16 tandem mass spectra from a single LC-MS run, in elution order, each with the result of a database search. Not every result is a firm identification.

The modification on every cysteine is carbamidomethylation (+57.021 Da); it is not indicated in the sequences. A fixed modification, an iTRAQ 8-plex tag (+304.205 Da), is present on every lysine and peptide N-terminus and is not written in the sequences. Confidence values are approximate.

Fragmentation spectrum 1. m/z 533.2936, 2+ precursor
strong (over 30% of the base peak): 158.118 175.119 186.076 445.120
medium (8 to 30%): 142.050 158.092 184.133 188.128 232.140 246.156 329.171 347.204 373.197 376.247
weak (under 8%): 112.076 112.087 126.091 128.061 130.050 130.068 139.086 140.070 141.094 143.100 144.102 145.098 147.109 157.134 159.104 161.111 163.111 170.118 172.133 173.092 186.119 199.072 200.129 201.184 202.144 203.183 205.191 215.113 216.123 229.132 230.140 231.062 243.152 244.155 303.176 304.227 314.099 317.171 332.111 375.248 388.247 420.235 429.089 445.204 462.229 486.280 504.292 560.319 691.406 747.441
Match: unidentified

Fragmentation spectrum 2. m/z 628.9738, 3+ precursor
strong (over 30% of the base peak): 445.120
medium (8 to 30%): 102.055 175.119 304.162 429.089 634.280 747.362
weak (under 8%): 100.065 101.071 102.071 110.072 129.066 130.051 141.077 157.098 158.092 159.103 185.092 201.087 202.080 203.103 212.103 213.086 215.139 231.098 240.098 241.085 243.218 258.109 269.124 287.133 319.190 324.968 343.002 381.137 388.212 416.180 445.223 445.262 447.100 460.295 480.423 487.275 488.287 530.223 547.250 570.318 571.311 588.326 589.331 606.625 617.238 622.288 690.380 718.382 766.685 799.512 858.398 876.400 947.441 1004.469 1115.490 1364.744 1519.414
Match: no reliable match

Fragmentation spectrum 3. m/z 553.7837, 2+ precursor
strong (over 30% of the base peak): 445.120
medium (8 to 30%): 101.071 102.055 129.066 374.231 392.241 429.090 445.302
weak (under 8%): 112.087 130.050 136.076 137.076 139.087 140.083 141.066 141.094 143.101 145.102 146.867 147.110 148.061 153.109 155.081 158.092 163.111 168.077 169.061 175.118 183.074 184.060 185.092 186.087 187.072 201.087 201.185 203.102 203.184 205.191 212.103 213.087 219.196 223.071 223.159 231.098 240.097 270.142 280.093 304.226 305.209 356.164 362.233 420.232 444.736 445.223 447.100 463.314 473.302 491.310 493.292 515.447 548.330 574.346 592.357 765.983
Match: no reliable match

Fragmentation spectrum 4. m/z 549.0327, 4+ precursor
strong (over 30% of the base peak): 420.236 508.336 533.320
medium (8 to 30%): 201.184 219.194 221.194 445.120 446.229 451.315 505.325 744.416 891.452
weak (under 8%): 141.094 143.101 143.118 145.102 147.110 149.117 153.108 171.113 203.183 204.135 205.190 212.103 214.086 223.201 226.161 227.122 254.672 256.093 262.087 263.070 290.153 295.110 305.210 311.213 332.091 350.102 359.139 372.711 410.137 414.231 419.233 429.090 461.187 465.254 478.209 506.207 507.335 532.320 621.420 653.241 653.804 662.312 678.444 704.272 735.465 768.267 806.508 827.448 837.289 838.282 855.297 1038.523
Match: DIPNM(+15.99)FM(+15.99)DSAGGLGK (prob. 99%)
Interpreted peaks: b1 = 420.236, y2 = 508.336, b2 = 533.320, y1 = 451.315, b4 = 744.416, b5 = 891.452, a2 = 505.325, int. PNM(+15.99) = 359.139, int. GL-CO = 143.118, int. PN = 212.103, b6 = 1038.523, int. PNM(+15.99)FM(+15.99)D = 768.267, y1 2+ = 226.161, y5 = 735.465, int. M(+15.99)D = 263.070, y2 2+ = 254.672, intact tag = 305.210, int. PNM(+15.99)F = 506.207, y3 = 621.420, int. PNM(+15.99)FM(+15.99) = 653.241, b5-CH4SO = 827.448, int. GL = 171.113, int. FM(+15.99)D = 410.137, int. M(+15.99)DS-H2O = 332.091, int. M(+15.99)F = 295.110, y4 = 678.444, y3 2+ = 311.213, int. NM(+15.99) = 262.087, y6 = 806.508, int. M(+15.99)DS = 350.102

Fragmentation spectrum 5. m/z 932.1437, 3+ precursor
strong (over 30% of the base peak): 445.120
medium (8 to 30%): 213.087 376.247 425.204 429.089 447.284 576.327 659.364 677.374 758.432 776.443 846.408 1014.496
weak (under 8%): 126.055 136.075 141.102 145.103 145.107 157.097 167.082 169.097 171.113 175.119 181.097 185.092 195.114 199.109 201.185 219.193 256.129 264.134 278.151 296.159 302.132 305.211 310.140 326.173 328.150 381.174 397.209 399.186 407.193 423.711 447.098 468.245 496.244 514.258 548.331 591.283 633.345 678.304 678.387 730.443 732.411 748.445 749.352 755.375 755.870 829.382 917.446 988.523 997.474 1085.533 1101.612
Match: AAETVPDLPSPPTEAPAPASNTSNR (prob. 99%)
Interpreted peaks: y10 = 1014.496, b4 = 677.374, b1 = 376.247, b4-H2O = 659.364, b5 = 776.443, b3 = 576.327, y8 = 846.408, int. PD = 213.087, int. PPTE = 425.204, b2 = 447.284, b5-H2O = 758.432, b7 = 988.523, y11 = 1085.533, int. PPTEA = 496.244, int. AP = 169.097, int. AP-CO = 141.102, b4 13C = 678.387, int. PPT = 296.159, y1 = 175.119, int. PS = 185.092, y15 2+ 13C = 755.870, int. PT = 199.109, y6 = 678.304, int. PS-H2O = 167.082, int. PDL = 326.173, int. PTE-H2O = 310.140, a5 = 748.445, int. PPT-H2O = 278.151, int. PS-CO = 157.097, int. PTE = 328.150, y8-NH3 = 829.382, int. PT-H2O = 181.097, y15 2+ = 755.375, y7 = 749.352, int. PTEA = 399.186, int. PP = 195.114, intact tag = 305.211, y10-NH3 = 997.474, int. PAS = 256.129, y8 2+ = 423.711, y9 = 917.446, a3 = 548.331, y5 = 591.283, int. AET = 302.132, b8 = 1101.612, int. PT-CO = 171.113

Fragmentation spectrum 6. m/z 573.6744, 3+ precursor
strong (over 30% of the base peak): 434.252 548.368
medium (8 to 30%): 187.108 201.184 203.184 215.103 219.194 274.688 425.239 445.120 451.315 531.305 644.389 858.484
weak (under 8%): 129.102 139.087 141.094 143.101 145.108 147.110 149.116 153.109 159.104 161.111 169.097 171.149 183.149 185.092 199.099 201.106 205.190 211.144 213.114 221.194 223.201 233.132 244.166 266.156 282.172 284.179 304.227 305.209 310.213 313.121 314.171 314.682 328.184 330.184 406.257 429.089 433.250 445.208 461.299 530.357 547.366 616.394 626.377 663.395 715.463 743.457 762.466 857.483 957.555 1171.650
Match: EPLVDVVDPK (prob. 99%)
Interpreted peaks: b1 = 434.252, y2 = 548.368, b5 = 858.484, y1 = 451.315, b3 = 644.389, y2 2+ = 274.688, int. PLVD = 425.239, b2 = 531.305, int. VD-CO = 187.108, int. VD = 215.103, int. PL = 211.144, int. PL-CO = 183.149, a3 = 616.394, intact tag = 305.209, a1 = 406.257, b4 = 743.457, y2-H2O = 530.357, int. VDV = 314.171, int. PLV = 310.213, b6 = 957.555, b8 = 1171.650, y3 = 663.395, b3-H2O = 626.377, a4 = 715.463, int. LVD = 328.184, y4 = 762.466

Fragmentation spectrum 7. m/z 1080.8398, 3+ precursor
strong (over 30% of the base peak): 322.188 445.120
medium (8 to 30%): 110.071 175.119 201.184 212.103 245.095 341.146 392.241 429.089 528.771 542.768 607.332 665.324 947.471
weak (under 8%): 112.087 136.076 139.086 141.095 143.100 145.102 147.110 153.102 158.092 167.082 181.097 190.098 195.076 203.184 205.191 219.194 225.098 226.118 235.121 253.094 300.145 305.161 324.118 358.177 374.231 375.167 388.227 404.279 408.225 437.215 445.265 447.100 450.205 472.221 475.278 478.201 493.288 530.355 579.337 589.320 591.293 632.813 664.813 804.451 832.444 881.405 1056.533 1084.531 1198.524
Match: STNPQDHPM(+15.99)INPNYLSTETDVEDFR (prob. 99%)
Interpreted peaks: y2 = 322.188, b3 = 607.332, b6 = 947.471, imm H = 110.071, y1 = 175.119, int. PM(+15.99) = 245.095, b7 2+ = 542.768, y5 = 665.324, int. NP = 212.103, int. PQD = 341.146, b1 = 392.241, b5 = 832.444, b7 = 1084.531, int. M(+15.99)IN = 375.167, y2-NH3 = 305.161, b3-H2O = 589.320, y1-NH3 = 158.092, int. PQ = 226.118, int. DH-CO = 225.098, b2 = 493.288, int. PQDH = 478.201, y3 = 437.215, b8 2+ = 591.293, a7 = 1056.533, a3 = 579.337, int. PM(+15.99)IN = 472.221, y10 = 1198.524, imm Y = 136.076, imm R-NH3 = 112.087, b2-H2O = 475.278, y7 = 881.405, int. PM(+15.99)I = 358.177, b9 2+ = 664.813, int. DH = 253.094, int. HP = 235.121, a5 = 804.451

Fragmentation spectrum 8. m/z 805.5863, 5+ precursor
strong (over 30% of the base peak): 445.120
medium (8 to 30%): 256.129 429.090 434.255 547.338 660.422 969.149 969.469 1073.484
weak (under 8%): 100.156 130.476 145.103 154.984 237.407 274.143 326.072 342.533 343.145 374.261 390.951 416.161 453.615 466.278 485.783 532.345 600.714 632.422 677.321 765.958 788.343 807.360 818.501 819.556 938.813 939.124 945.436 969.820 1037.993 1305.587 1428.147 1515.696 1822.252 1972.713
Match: unknown

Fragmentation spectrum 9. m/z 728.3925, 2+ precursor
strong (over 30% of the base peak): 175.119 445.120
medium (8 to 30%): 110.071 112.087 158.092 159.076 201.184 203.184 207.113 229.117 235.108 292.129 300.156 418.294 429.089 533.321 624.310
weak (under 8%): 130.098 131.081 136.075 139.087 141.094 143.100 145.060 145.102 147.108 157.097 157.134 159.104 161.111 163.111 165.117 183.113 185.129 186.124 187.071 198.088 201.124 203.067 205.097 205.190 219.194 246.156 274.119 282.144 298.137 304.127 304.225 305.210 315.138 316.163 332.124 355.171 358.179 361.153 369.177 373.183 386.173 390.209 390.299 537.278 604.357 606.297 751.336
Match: LDALDSFGSAR (prob. 99%)
Interpreted peaks: y1 = 175.119, y1-NH3 = 158.092, y6 = 624.310, b2 = 533.321, int. DAL = 300.156, int. SFG = 292.129, b1 = 418.294, imm R-NH3 = 112.087, b3 = 604.357, y4-NH3 = 373.183, int. SFG-H2O = 274.119, y2 = 246.156, y4 = 390.209, y3-NH3 = 316.163, y6-H2O = 606.297, y5 = 537.278, intact tag = 305.210, a1 = 390.299

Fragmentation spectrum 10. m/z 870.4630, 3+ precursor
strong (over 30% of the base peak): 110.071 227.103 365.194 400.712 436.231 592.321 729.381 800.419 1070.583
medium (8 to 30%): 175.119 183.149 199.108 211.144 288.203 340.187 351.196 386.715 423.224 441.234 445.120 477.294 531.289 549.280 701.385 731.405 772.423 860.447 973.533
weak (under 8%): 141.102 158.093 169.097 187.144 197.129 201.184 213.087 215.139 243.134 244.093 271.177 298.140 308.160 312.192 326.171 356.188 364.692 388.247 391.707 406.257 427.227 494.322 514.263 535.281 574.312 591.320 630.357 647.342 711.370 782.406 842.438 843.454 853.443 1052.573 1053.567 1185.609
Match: TADHAAPEITLDPLETVGGEIR (prob. 99%)
Interpreted peaks: b3 = 592.321, b4 2+ = 365.194, y10 = 1070.583, int. PE = 227.103, b5 2+ = 400.712, imm H = 110.071, b6 2+ = 436.231, b4 = 729.381, b5 = 800.419, int. PEI = 340.187, int. PE-CO = 199.108, y2 = 288.203, y7 = 731.405, int. PL-CO = 183.149, y1 = 175.119, y8 = 860.447, y5 = 531.289, b8 2+ = 549.280, a4 = 701.385, int. PL = 211.144, b2 = 477.294, int. PEIT = 441.234, a5 = 772.423, y9 = 973.533, b1 = 406.257, y6 = 630.357, b4-H2O 2+ = 356.188, int. APE = 298.140, int. IT = 215.139, int. IT-CO = 187.144, b3-H2O = 574.312, int. LDP = 326.171, b6-H2O 2+ = 427.227, b5-H2O = 782.406, int. IT-H2O = 197.129, int. GGE = 244.093, int. DP = 213.087, y11 = 1185.609, b4-H2O = 711.370, int. AP = 169.097, b5-H2O 2+ = 391.707, int. EI = 243.134, y2-NH3 = 271.177, y8-H2O = 842.438, int. AP-CO = 141.102, y5-NH3 = 514.263, y10-NH3 = 1053.567, b10-H2O 2+ = 647.342, b6-H2O = 853.443, y10-H2O = 1052.573, y1-NH3 = 158.093

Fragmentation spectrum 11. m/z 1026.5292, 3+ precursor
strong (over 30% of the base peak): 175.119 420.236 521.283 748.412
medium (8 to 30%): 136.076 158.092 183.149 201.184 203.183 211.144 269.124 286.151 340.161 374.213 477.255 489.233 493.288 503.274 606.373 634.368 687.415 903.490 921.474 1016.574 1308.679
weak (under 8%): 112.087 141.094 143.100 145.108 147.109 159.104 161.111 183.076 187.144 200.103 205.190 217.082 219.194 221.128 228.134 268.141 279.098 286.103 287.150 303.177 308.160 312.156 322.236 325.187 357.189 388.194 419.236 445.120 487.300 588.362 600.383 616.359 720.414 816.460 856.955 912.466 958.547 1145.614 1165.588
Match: DTINPLYDETFRYEISESLLAQR (prob. 99%)
Interpreted peaks: b1 = 420.236, b4 = 748.412, y1 = 175.119, b2 = 521.283, b2-H2O = 503.274, y6 = 687.415, y15 2+ = 921.474, y8 = 903.490, b3 = 634.368, int. PL-CO = 183.149, y9 = 1016.574, imm Y = 136.076, y2-NH3 = 286.151, a3 = 606.373, y3 = 374.213, int. PL = 211.144, int. PLYD = 489.233, y11 = 1308.679, a2 = 493.288, y1-NH3 = 158.092, y10 = 1145.614, int. AQ = 200.103, y3-NH3 = 357.189, y2 = 303.177, y4 = 487.300, b3-H2O = 616.359, int. INP = 325.187, int. SE = 217.082, imm R-NH3 = 112.087, y14 2+ = 856.955, y19 2+ = 1165.588, int. IN = 228.134, a4 = 720.414, y7 = 816.460, b6 = 958.547, y15-H2O 2+ = 912.466, y5 = 600.383, int. YD = 279.098

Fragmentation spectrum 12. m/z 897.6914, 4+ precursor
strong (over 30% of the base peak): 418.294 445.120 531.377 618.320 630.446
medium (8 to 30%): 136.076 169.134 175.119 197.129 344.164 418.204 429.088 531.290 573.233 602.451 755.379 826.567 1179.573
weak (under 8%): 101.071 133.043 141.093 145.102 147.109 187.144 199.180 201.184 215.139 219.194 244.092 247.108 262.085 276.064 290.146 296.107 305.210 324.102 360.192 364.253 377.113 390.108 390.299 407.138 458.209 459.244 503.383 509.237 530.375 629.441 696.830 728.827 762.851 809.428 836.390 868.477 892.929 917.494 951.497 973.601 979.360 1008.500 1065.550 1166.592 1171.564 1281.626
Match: LLVPVM(+15.99)NDCYTLLFDQDTNM(+15.99)LHSIQDR (prob. 90%)
Interpreted peaks: b3 = 630.446, b2 = 531.377, b1 = 418.294, y5 = 618.320, y6 = 755.379, imm Y = 136.076, y1 = 175.119, int. PVM(+15.99)ND = 573.233, int. PVM(+15.99) = 344.164, y3 = 418.204, a3 = 602.451, b5 = 826.567, int. VP-CO = 169.134, int. VP = 197.129, y4 = 531.290, a2 = 503.383, int. M(+15.99)ND = 377.113, int. TL = 215.139, y7 = 868.477, int. TL-CO = 187.144, intact tag = 305.210, int. M(+15.99)N = 262.085, imm C(cam) = 133.043, a1 = 390.299, int. DQ = 244.092, y9-CH4SO = 1065.550, int. VM(+15.99) = 247.108, y2 = 290.146, int. NDC = 390.108, y8-CH4SO = 951.497, y11-CH4SO = 1281.626, int. DC = 276.064, y10-CH4SO = 1166.592, int. CY = 324.102, int. CY-CO = 296.107, int. PVM(+15.99)N = 458.209, y12-NH3 2+ = 728.827, b6 = 973.601, imm Q = 101.071

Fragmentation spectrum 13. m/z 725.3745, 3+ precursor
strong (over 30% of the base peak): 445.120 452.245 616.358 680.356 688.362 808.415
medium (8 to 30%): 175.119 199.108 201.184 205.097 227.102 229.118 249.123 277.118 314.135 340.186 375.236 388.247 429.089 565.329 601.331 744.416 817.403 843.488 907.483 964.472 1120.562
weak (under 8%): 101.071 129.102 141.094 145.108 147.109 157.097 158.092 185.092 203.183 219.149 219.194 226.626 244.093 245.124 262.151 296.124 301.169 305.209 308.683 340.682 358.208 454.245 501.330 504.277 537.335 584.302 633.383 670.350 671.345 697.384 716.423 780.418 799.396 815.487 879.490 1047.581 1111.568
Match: M(+15.99)IDQVFGVFESPELSR (prob. 99%)
Interpreted peaks: b1 = 452.245, b4 = 808.415, y6 = 688.362, b3 = 680.356, b3-CH4SO = 616.358, b4-CH4SO = 744.416, y5 = 601.331, y8 = 964.472, int. PE = 227.102, y1 = 175.119, b5 = 907.483, y7 = 817.403, y3 = 375.236, b2 = 565.329, int. FE = 277.118, int. ESP = 314.135, y10 = 1120.562, int. FE-CO = 249.123, int. PEL = 340.186, b5-CH4SO = 843.488, int. FG = 205.097, int. ID = 229.118, int. PE-CO = 199.108, intact tag = 305.209, a4 = 780.418, int. GV-CO = 129.102, imm Q = 101.071, y6-H2O = 670.350, b7 = 1111.568, a5 = 879.490, int. GV = 157.097, y1-NH3 = 158.092, y2 = 262.151, y4 = 504.277, y7-H2O = 799.396, y2-NH3 = 245.124, y5-NH3 = 584.302, int. ESP-H2O = 296.124, int. SP = 185.092, int. DQ = 244.093, a2 = 537.335, b7-CH4SO = 1047.581, y5 2+ = 301.169, y6-H2O 13C = 671.345, y3-NH3 = 358.208, b2-CH4SO = 501.330

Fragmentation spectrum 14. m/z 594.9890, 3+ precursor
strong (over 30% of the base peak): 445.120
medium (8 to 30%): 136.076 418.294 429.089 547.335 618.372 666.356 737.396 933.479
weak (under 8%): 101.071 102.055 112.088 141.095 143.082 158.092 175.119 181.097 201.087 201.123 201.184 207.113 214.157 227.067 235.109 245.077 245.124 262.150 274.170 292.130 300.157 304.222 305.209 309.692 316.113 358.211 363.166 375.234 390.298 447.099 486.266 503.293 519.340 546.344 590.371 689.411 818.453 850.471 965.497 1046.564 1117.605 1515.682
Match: LEAAEDIAYQLSR (prob. 99%)
Interpreted peaks: b2 = 547.335, imm Y = 136.076, b3 = 618.372, b6 = 933.479, b1 = 418.294, y6 = 737.396, y5 = 666.356, y1 = 175.119, int. YQ = 292.130, b4 = 689.411, y4 = 503.293, int. LS = 201.123, y3 = 375.234, int. AY-CO = 207.113, y2-NH3 = 245.124, y2 = 262.150, y1-NH3 = 158.092, imm E = 102.055, b8 = 1117.605, imm Q = 101.071, y7 = 850.471, int. AYQ = 363.166, a2 = 519.340, int. ED = 245.077, int. AED = 316.113, a1 = 390.298, y4-NH3 = 486.266, intact tag = 305.209, int. ED-H2O = 227.067, int. AY = 235.109, int. EA = 201.087, y8 = 965.497, b7 = 1046.564, y3-NH3 = 358.211, a3 = 590.371, b5 = 818.453, imm R-NH3 = 112.088, int. DIA = 300.157, int. AA = 143.082

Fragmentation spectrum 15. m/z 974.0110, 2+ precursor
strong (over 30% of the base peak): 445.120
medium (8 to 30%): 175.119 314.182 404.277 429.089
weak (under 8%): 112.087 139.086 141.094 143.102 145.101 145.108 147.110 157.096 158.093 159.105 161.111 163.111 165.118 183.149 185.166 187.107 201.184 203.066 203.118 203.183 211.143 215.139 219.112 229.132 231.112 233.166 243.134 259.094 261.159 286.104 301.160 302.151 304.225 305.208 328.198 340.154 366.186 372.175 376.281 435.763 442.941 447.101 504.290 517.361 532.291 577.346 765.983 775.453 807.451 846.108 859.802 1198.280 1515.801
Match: none found

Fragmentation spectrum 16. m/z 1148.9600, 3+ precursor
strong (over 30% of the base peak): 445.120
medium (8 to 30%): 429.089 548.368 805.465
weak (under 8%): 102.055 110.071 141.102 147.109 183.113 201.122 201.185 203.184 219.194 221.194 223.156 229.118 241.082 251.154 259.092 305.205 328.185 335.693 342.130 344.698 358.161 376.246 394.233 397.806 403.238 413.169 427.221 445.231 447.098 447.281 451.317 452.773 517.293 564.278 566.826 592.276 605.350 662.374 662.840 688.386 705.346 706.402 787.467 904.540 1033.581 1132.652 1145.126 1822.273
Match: AAGTTVVEVEEIVDIGSFAPEDIHIPK (prob. 90%)
Interpreted peaks: y2 = 548.368, b6 = 805.465, b8 = 1033.581, b7 = 904.540, int. PED = 342.130, b1 = 376.246, b5 = 706.402, y1 = 451.317, b5-H2O = 688.386, int. PEDIH = 592.276, b6-H2O = 787.467, b2 = 447.281, int. EVE = 358.161, int. VVE = 328.185, b9 = 1132.652, imm H = 110.071, int. PEDIHI = 705.346, y9 2+ = 662.374, imm E = 102.055, int. APED = 413.169, b4 = 605.350

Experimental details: The sample was prepared from Rattus rattus. Sample conditions: material: INS-1E insulinoma cells; strain: INS-1E. The peptides result from digestion with trypsin. The mass spectrometer used was LTQ Orbitrap Velos, with HCD as the fragmentation method.